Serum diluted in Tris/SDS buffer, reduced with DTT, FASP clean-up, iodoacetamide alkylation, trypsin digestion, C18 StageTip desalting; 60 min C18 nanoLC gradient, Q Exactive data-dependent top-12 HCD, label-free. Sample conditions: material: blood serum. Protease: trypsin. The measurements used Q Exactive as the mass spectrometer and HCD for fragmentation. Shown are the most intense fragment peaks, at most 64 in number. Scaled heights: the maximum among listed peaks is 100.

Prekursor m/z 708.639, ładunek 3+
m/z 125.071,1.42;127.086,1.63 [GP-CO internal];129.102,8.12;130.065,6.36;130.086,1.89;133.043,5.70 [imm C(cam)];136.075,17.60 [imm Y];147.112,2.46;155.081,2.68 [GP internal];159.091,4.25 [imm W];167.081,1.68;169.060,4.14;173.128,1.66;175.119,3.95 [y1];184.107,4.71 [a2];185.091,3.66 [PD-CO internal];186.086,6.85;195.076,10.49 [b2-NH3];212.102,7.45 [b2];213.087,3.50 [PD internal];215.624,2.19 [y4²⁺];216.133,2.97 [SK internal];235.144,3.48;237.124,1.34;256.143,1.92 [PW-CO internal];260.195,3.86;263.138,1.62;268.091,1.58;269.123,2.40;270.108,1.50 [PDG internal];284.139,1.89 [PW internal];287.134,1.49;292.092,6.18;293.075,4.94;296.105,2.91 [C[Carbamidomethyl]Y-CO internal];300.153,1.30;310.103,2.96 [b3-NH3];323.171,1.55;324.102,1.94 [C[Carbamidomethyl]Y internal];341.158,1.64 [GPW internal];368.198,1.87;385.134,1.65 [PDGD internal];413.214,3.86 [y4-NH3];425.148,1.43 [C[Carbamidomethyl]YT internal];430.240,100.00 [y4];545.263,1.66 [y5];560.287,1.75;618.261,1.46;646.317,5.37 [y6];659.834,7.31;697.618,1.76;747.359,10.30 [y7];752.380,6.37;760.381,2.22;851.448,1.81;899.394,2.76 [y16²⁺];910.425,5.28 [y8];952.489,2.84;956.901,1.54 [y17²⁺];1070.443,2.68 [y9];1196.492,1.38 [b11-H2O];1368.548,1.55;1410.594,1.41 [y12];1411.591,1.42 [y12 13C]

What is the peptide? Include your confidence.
{"NPDGDSKGPWC[Carbamidomethyl]YTTDPGTR": "99%"}

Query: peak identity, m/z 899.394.
Identity of m/z 899.394: y16²⁺ - the last 16 residues (GDSKGPWCYTTDPGTR), charge 2+.

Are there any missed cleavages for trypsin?
Missed sites: 1, after K7.

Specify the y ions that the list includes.
y1, y4, y5, y6, y7, y8, y9, y12, y16 and y17.